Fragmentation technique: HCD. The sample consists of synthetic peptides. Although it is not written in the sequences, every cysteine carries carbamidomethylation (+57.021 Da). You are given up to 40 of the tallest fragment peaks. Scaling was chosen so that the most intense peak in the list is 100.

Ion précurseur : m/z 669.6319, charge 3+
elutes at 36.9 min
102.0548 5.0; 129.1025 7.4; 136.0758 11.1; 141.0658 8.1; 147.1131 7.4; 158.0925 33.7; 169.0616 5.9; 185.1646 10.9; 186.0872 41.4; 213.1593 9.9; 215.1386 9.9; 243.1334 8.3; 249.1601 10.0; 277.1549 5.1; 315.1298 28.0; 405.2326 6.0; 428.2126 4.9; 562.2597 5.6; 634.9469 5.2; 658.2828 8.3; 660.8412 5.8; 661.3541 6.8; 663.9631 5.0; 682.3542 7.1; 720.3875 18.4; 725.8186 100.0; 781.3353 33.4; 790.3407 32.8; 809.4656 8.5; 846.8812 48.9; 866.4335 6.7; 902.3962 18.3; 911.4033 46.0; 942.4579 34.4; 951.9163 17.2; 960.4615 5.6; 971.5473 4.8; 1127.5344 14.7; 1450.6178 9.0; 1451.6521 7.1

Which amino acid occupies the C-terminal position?
K, lysine.

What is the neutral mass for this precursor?
Mass (neutral) 2005.874 Da, computed as (m/z − 1.00728) × 3.

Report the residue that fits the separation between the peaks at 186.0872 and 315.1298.
The step is 129.0426; glutamate (E) has residue mass 129.0426 and matches it.

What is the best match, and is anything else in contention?
1. NAEIEPDDYFMSRYEK | almost certain

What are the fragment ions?
147.1131 y1+; 682.3542 y5+; 960.4615 y7+; 562.2597 y8++; 1450.6178 y11+; 725.8186 y11++; 790.3407 y12++; 846.8812 y13++; 911.4033 y14++; 186.0872 b2+; 315.1298 b3+; 428.2126 b4+; 129.1025 y1-H2O+; 942.4579 y7-H2O+; 781.3353 y12-H2O++; 902.3962 y14-H2O++; 169.0616 b2-NH3+; 158.0925 a2+; 215.1386 int EI-CO; 243.1334 int EI; 102.0548 Imm-E; 136.0758 Imm-Y

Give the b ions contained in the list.
b2, b3 and b4.

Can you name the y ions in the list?
y1, y5, y7, y8, y11, y12, y13 and y14.